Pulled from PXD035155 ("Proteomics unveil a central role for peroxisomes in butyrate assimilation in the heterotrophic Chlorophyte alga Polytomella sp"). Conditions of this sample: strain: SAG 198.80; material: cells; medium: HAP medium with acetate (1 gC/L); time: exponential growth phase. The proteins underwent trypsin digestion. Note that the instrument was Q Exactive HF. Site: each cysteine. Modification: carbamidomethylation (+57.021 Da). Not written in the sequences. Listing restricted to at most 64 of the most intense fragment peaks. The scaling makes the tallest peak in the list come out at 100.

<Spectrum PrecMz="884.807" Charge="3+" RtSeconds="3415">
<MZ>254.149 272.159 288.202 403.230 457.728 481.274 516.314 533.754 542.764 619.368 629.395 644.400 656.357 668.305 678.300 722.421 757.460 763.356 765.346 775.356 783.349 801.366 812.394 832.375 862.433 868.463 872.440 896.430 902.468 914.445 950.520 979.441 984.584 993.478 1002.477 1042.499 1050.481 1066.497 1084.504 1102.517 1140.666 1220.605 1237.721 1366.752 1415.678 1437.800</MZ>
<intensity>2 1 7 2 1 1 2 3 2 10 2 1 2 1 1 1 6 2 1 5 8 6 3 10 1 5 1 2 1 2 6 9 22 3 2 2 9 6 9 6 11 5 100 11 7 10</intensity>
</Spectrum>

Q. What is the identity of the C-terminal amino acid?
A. Arginine, R.

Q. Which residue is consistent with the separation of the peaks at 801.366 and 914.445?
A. Spacing 113.079 -> leucine or isoleucine (L/I), residue mass 113.084.

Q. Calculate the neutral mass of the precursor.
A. Neutral mass: 2651.399 Da; formula: (m/z − 1.00728) × 3.

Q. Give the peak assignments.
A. 288.202 y2 +LR; 403.230 y3 +D; 516.314 y4 +I; 629.395 y5 +L; 757.460 y6 +Q; 984.584 y8 +VQ; 1140.666 y10 +GV; 1237.721 y11 +P; 619.368 y11 2+; 1366.752 y12 +E; 1437.800 y13 +A; 801.366 b7; 914.445 b8 +I; 457.728 b8 2+; 1102.517 b10 +ST; 1415.678 b13 +LAE; 783.349 b7-H2O; 896.430 b8-H2O; 1084.504 b10-H2O; 542.764 b10-H2O 2+; 254.149 int. PGV; 481.274 int. PGVVQ

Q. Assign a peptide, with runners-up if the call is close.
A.
  EEKELGDISTLAEPGVVQQLIDLR, probability 99%

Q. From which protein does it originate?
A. Acetyl-coenzyme A synthetase (PPAR00522_LOCUS11893, A0A6U0VSC6, Polytomella parva), residues 644 to 667.